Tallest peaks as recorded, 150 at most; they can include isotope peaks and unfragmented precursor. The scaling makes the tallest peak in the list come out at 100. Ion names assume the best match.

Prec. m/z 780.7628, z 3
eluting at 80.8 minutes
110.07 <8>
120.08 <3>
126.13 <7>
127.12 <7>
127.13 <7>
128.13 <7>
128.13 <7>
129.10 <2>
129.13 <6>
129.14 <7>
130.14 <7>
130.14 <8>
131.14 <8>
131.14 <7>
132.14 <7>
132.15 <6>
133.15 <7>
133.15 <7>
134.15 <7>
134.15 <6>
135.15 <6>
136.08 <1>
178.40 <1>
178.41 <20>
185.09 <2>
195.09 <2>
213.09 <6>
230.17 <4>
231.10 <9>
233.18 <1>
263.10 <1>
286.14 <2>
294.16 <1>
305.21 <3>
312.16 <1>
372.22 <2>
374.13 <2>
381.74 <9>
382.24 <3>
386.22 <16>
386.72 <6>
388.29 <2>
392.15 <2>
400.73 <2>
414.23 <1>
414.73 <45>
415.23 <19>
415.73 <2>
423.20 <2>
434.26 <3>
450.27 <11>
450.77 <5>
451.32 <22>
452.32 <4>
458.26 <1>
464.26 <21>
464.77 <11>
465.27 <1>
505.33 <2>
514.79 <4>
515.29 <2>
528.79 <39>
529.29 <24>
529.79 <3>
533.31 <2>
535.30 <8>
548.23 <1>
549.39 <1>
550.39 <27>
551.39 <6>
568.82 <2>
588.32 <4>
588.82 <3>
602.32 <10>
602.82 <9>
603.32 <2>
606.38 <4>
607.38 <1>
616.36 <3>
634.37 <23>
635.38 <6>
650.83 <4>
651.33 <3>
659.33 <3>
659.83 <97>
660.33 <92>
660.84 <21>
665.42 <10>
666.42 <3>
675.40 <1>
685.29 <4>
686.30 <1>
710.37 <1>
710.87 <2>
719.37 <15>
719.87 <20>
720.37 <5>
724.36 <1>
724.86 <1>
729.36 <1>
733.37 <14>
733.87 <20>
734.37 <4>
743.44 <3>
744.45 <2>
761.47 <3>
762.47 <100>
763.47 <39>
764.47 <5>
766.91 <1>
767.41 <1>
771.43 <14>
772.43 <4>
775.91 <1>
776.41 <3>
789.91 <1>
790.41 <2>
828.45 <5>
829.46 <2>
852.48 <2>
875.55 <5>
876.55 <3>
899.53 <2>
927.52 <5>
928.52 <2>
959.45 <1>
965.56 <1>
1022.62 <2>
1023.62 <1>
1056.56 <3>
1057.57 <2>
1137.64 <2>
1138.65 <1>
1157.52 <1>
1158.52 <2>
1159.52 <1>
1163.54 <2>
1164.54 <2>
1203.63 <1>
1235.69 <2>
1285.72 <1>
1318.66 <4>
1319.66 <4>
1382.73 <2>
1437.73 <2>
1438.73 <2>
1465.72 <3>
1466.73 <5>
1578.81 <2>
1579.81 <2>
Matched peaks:
451.32 y1
550.39 y2
665.42 y3
762.47 y4
381.74 y4^2
875.55 y5
1022.62 y6
1137.64 y7
434.26 b1
535.30 b2
634.37 b3
771.43 b4
386.22 b4^2
828.45 b5
414.73 b5^2
927.52 b6
464.26 b6^2
1056.56 b7
528.79 b7^2
1203.63 b8
602.32 b8^2
1318.66 b9
659.83 b9^2
1465.72 b10
733.37 b10^2
1578.81 b11
789.91 b11^2
744.45 y4-H2O
616.36 b3-H2O
650.83 b9-H2O^2
724.36 b10-H2O^2
606.38 a3
743.44 a4
899.53 a6
1437.73 a10
185.09 int(PD-CO)
195.09 int(HG)
213.09 int(PD)
263.10 int(FD)
286.14 int(GVE)
294.16 int(VHG)
312.16 int(PDV)
374.13 int(EFD-H2O)
392.15 int(EFD)
423.20 int(HGVE)
110.07 Imm-H
120.08 Imm-F
305.21 whole tag
126.13 reporter
127.12 reporter
127.13 reporter
128.13 reporter
128.13 reporter
129.13 reporter
129.14 reporter
130.14 reporter
130.14 reporter
131.14 reporter
131.14 reporter
132.14 reporter
132.15 reporter
133.15 reporter
133.15 reporter
134.15 reporter
134.15 reporter
135.15 reporter
382.24 y4^2 13C
386.72 b4^2 13C
415.23 b5^2 13C
415.73 b5^2 13C2
452.32 y1 13C
464.77 b6^2 13C
465.27 b6^2 13C2
529.29 b7^2 13C
529.79 b7^2 13C2
551.39 y2 13C
602.82 b8^2 13C
603.32 b8^2 13C2
607.38 a3 13C
635.38 b3 13C
651.33 b9-H2O^2 13C
660.33 b9^2 13C
660.84 b9^2 13C2
666.42 y3 13C
724.86 b10-H2O^2 13C
733.87 b10^2 13C
734.37 b10^2 13C2
763.47 y4 13C
764.47 y4 13C2
772.43 b4 13C
790.41 b11^2 13C
829.46 b5 13C
876.55 y5 13C
928.52 b6 13C
1023.62 y6 13C
1057.57 b7 13C
1138.65 y7 13C
1319.66 b9 13C
1438.73 a10 13C
1466.73 b10 13C
1579.81 b11 13C
Best hit: (+304.21)-ETVHGVEFDFIPDVK(+304.21) (confidence 99%)
Mods: a TMTpro tag on the N-terminus and a TMTpro tag on K15
Theoretical neutral mass: 2339.2658 Da
Mass error: +0.3 ppm
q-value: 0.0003
Protein match: Phosphoserine aminotransferase (PSAT1, Q9Y617)
Residues: 155-169
Organism: Homo sapiens
Neutral mass: 2339.267 Da
Cleavage: one end was not made by the enzyme
Stretches of unproven order: none

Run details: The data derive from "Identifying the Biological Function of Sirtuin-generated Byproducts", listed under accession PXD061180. Taxon: Homo sapiens. Conditions of this sample: strain: HCT116; material: cell lysate; extract: soluble fraction after 48-58 °C heat gradient; multiplexed treatments: water control, O-acetyl-ADP-ribose, ADP-ribose, nicotinamide, NAD, AMP (1 mM each). enzyme=trypsin. Instrument: Orbitrap Fusion Lumos; fragmentation: HCD.